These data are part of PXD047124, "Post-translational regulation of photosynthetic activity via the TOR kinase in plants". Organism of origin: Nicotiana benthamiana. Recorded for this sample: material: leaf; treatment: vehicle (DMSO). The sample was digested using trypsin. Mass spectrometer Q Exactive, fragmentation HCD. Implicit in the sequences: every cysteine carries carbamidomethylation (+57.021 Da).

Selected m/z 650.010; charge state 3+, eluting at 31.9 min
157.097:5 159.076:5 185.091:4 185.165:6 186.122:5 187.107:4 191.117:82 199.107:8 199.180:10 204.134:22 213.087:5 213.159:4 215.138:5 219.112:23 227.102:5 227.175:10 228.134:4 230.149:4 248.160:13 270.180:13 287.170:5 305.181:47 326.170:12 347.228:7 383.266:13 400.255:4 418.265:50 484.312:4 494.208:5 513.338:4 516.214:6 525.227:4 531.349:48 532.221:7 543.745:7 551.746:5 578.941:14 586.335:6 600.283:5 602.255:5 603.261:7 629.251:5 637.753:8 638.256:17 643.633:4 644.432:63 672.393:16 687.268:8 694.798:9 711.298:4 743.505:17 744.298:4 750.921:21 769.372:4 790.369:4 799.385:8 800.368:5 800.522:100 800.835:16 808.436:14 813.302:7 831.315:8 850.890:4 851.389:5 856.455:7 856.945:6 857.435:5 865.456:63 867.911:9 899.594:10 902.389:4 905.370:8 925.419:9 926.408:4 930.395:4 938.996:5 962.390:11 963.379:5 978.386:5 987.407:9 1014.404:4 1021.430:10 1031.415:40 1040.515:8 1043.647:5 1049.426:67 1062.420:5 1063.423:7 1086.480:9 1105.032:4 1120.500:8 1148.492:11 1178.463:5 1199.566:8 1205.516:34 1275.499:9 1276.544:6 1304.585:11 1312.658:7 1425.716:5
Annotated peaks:
  157.097 VG internal
  159.076 TG internal
  185.165 VI-CO internal
  186.122 y2-H2O
  187.107 y2-NH3
  191.117 a2
  199.180 II-CO internal
  204.134 y2
  213.159 VI internal
  215.138 LT internal
  219.112 b2
  227.175 II internal
  270.180 GVI internal
  287.170 y3-H2O
  305.181 y3
  383.266 GVII internal
  400.255 y4-H2O
  418.265 y4
  513.338 y5-H2O
  516.214 b10-H2O++
  531.349 y5
  603.261 b12++
  644.432 y6
  743.505 y7
  750.921 y15++
  800.522 y8
  808.436 y16++
  856.455 y17-H2O++
  856.945 y17-NH3++
  865.456 y17++
  899.594 y9
  905.370 b8
  938.996 y18++
  962.390 b9
  1021.430 a10
  1031.415 b10-H2O
  1043.647 y11
  1049.426 b10
  1120.500 a11
  1148.492 b11
  1205.516 b12
  1304.585 b13
Peptide call: AFNDARDDGSVGVIILTGK
Confidence: 99%
Also possible: none
Formula: C84H138N24O29; Monoisotopic mass: 1947.0062 Da; Bonds covered: 14 of 18; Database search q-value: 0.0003; Stretches of unproven order: A5-D8, G18-K19